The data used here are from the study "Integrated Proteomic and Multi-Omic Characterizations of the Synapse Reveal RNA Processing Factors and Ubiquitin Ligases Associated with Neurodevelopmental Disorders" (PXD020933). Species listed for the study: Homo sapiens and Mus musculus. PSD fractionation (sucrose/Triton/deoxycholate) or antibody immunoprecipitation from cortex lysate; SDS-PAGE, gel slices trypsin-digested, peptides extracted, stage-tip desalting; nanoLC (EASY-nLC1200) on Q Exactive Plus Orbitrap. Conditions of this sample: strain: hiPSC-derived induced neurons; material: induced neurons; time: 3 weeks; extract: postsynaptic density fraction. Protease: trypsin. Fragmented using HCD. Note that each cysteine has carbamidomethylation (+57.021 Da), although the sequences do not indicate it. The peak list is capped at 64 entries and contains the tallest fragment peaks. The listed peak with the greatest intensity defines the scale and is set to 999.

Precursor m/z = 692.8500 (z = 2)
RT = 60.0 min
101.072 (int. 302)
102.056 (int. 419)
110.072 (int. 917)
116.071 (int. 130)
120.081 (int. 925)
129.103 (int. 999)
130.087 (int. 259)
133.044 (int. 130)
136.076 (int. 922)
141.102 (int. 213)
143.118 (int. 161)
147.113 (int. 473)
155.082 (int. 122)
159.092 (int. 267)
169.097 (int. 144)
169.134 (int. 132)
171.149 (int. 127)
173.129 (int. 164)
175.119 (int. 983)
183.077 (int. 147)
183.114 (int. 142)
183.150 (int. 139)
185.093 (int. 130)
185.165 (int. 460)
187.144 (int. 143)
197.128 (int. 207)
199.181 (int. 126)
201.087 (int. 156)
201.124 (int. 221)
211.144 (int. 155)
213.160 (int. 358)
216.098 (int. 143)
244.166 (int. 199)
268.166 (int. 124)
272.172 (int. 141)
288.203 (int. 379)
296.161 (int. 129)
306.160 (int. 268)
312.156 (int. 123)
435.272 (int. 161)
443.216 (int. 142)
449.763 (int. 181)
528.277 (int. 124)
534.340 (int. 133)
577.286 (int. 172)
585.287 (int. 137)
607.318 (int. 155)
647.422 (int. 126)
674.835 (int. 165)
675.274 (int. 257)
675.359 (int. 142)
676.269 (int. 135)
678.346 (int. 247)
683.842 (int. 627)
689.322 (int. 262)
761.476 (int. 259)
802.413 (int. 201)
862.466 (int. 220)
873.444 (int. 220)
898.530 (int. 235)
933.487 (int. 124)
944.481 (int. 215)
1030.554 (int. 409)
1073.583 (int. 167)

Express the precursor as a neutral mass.
That works out to 1383.685 Da: (m/z − 1.00728) × 2.

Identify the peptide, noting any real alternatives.
  [Acetyl]-EDAEHNLVLFR | 0.85

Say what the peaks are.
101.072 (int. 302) ?
102.056 (int. 419) imm(E)
110.072 (int. 917) imm(H)
116.071 (int. 130) ?
120.081 (int. 925) imm(F)
129.103 (int. 999) ?
130.087 (int. 259) ?
133.044 (int. 130) ?
136.076 (int. 922) ?
141.102 (int. 213) ?
143.118 (int. 161) ?
147.113 (int. 473) ?
155.082 (int. 122) ?
159.092 (int. 267) ?
169.097 (int. 144) ?
169.134 (int. 132) ?
171.149 (int. 127) ?
173.129 (int. 164) ?
175.119 (int. 983) y1
183.077 (int. 147) ?
183.114 (int. 142) ?
183.150 (int. 139) ?
185.093 (int. 130) ?
185.165 (int. 460) ?
187.144 (int. 143) ?
197.128 (int. 207) ?
199.181 (int. 126) ?
201.087 (int. 156) ?
201.124 (int. 221) ?
211.144 (int. 155) ?
213.160 (int. 358) ?
216.098 (int. 143) ?
244.166 (int. 199) ?
268.166 (int. 124) ?
272.172 (int. 141) ?
288.203 (int. 379) ?
296.161 (int. 129) ?
306.160 (int. 268) ?
312.156 (int. 123) ?
435.272 (int. 161) y3
443.216 (int. 142) ?
449.763 (int. 181) y7^2
528.277 (int. 124) ?
534.340 (int. 133) y4
577.286 (int. 172) ?
585.287 (int. 137) ?
607.318 (int. 155) y10^2
647.422 (int. 126) y5
674.835 (int. 165) ?
675.274 (int. 257) ?
675.359 (int. 142) ?
676.269 (int. 135) ?
678.346 (int. 247) ?
683.842 (int. 627) prec-H2O^2
689.322 (int. 262) ?
761.476 (int. 259) y6
802.413 (int. 201) ?
862.466 (int. 220) ?
873.444 (int. 220) ?
898.530 (int. 235) y7
933.487 (int. 124) ?
944.481 (int. 215) ?
1030.554 (int. 409) ?
1073.583 (int. 167) ?

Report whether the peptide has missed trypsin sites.
Count: 0.